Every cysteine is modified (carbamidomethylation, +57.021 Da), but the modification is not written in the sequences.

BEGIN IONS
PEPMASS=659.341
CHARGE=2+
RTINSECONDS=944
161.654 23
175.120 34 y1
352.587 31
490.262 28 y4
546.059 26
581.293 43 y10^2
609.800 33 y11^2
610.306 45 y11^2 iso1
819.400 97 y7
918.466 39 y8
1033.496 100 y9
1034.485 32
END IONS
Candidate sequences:
#1 VGKDVSNQISDR (prob. 0.99)
Matched intensity: 79%
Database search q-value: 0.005
Stretches of unproven order: S6-Q8, I9-D11

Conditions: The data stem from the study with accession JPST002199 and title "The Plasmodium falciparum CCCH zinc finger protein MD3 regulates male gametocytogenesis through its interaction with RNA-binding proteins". Experimental condition: organism: Plasmodium falciparum. For digestion, trypsin was used. Fragmentation technique: HCD.